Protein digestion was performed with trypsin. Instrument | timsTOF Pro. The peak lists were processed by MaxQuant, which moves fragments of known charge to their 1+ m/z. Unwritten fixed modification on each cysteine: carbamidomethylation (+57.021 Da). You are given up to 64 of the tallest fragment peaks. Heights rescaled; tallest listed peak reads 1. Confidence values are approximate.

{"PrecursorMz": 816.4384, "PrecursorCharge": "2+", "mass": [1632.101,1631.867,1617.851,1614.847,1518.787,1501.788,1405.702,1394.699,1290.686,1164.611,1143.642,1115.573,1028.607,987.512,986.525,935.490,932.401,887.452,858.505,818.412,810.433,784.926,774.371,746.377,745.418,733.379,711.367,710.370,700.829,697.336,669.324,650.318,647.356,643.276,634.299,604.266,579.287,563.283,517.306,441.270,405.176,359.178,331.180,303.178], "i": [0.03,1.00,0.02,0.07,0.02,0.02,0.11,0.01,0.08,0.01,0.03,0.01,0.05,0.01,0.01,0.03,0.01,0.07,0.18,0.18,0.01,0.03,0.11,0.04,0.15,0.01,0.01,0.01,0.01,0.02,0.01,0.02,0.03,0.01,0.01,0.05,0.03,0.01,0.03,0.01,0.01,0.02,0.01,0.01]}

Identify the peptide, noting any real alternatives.
1. LLDM[+15.9949]DGIIVEK[+86.0368]QR - high, 90%

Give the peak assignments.
303.178 y(2); 517.306 y(3); 604.266 b(5); 643.276 b(6)-H2O; 710.370 b(7)-CH4SO; 745.418 y(5); 746.377 a(7); 774.371 b(7); 858.505 y(6); 887.452 b(8); 986.525 b(9); 1028.607 y(8); 1115.573 b(10); 1143.642 y(9); 1290.686 y(10); 1405.702 y(11); 1518.787 y(12); 1631.867 precursor

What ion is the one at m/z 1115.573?
The annotation at m/z 1115.573 is b(10), which stands for the first 10 residues (LLDMDGIIVE), charge 1+.